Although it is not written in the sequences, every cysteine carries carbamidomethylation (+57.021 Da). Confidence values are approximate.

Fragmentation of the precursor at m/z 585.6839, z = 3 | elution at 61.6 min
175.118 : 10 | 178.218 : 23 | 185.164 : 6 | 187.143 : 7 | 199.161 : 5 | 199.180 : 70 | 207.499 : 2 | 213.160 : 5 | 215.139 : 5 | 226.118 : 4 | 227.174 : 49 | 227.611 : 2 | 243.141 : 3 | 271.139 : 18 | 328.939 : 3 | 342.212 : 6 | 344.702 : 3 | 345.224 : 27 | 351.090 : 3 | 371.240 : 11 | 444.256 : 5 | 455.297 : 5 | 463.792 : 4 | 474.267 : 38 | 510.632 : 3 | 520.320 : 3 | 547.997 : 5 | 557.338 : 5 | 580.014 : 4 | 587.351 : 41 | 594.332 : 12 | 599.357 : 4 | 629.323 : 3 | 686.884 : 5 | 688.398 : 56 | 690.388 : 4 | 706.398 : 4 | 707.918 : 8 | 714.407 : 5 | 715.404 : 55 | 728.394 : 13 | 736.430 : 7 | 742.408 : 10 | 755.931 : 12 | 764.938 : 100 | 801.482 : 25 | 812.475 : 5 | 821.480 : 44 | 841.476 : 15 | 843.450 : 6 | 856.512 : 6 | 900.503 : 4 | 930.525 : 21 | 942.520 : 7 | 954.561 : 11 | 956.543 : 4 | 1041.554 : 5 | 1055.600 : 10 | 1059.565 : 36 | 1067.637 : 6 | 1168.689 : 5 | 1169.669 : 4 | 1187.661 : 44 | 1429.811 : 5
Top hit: ILVK(+114.04)KEELTLEGIR (prob. 0.99)
Modified residues: a diglycine remnant of ubiquitin on K4; Chemical formula: C78H139N21O24; Mass error: -0.2 ppm; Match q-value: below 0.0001; Observed mass: 1754.030 Da; Residues the ladder does not order: G12-I13
Fragment annotation: y1 = 175.118; y3 = 345.224; y4 = 474.267; y5 = 587.351; y6 = 688.398; y6^2+ = 344.702; y7 = 801.482; y8 = 930.525; y9 = 1059.565; y10 = 1187.661; y10^2+ = 594.332; y11 = 1429.811; y11^2+ = 715.404; y12^2+ = 764.938; y13^2+ = 821.480; b2 = 227.174; b7 = 954.561; b8 = 1067.637; b9 = 1168.689; y9-18 = 1041.554; y11-18^2+ = 706.398; y12-18^2+ = 755.931; y13-18^2+ = 812.475; a2 = 199.180; int LV-28 = 185.164; int LT-28 = 187.143; int LV = 213.160; int LT = 215.139; int VK(+114.04) = 342.212; int K(+114.04)K = 371.240; int LVK(+114.04) = 455.297; int K(+114.04)KEE = 629.323

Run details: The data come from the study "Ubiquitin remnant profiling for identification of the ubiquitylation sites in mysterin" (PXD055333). Sampled organism(s): Homo sapiens. Sample details: strain: HEK293T; material: cells; genotype: mysterin RING finger and RZ finger mutant (H4014N/H4509A) overexpression; extract: K-ε-GG ubiquitin remnant peptide enrichment. Digestion enzyme: trypsin. MS2 spectra: HCD, acquired on Orbitrap Fusion Lumos.